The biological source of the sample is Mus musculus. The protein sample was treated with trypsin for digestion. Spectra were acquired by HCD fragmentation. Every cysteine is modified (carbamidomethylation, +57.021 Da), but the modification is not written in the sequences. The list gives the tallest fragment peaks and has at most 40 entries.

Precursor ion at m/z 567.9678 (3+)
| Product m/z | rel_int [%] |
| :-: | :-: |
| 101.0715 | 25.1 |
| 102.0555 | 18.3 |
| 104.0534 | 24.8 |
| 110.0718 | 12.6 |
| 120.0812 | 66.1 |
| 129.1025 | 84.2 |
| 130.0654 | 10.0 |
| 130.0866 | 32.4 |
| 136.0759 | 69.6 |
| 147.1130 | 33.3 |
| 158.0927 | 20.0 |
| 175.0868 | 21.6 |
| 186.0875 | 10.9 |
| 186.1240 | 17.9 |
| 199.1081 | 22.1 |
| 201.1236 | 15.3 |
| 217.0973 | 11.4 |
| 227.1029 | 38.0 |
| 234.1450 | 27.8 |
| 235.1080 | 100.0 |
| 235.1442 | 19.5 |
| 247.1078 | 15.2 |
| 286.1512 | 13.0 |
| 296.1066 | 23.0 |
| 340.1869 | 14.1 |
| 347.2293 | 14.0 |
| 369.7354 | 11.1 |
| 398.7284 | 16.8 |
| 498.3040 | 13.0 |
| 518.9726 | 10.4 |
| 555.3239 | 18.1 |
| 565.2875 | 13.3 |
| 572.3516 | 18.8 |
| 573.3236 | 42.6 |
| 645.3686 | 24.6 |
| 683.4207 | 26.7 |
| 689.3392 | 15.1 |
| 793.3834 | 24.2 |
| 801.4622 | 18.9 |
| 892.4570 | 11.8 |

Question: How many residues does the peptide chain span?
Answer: Residues: 15.

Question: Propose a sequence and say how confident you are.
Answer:
* ERIVGKMEADPELSK: 0.99

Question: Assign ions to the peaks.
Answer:
a1 102.0555
immonium M 104.0534
y1-H2O 129.1025
y1-NH3 130.0866
y1 147.1130
y2 234.1450
b2 286.1512
int(PEL) 340.1869
y3 347.2293
b7-H2O++ 398.7284
b4 498.3040
b5 555.3239
b10++ 565.2875
y5 573.3236
b6 683.4207

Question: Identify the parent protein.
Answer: U5 small nuclear ribonucleoprotein 200 kDa helicase (Snrnp200, Q6P4T2), residues 344 to 358.

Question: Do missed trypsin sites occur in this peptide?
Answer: The count is 2, after R2 and K6.

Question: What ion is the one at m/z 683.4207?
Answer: The annotation at m/z 683.4207 is b6, which stands for the first 6 residues (ERIVGK), charge 1+.